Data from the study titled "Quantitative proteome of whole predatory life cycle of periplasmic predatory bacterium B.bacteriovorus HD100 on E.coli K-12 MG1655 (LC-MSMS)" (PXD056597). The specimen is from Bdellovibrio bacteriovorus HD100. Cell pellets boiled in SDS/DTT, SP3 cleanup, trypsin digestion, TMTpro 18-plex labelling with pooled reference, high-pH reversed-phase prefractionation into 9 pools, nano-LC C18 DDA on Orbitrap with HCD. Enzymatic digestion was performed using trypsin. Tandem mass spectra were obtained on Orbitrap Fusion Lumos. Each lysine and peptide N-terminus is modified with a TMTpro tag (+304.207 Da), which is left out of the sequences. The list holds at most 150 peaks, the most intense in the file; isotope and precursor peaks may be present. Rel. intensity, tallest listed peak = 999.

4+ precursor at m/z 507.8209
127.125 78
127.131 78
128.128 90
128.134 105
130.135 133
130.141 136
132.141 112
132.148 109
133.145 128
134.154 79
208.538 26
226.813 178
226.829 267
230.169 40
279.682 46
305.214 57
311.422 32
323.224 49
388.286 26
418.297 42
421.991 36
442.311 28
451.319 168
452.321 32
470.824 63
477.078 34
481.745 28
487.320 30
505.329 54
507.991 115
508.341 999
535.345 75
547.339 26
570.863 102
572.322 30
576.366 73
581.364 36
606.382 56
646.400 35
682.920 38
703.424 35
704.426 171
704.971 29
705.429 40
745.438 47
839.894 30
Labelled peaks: 451.319 y1 +K, 442.311 y2^2 +K, 470.824 y3^2 +G, 535.345 y4^2 +E, 570.863 y5^2 +A, 606.382 y6^2 +A, 418.297 b1 +I, 505.329 b2 +S, 576.366 b3 +A, 704.426 b4 +Q, 487.320 b2-H2O, 305.214 intact tag, 127.125 reporter, 127.131 reporter, 128.128 reporter, 128.134 reporter, 130.135 reporter, 130.141 reporter, 132.141 reporter, 132.148 reporter, 133.145 reporter, 134.154 reporter, 452.321 y1 iso1, 705.429 b4 iso1
Putative peptide: ISAQLAAEGKK
Match confidence: confident
Chemical formula: C72[13C]21H161N17[15N]6O25 | Error: -0.8 ppm | Intensity explained: 48% | Bond coverage: 10 of 10 | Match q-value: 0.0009 | From protein: Signal recognition particle receptor FtsY (ftsY, Q6MNR5) | Location: 221-231 | Stretches of unproven order: none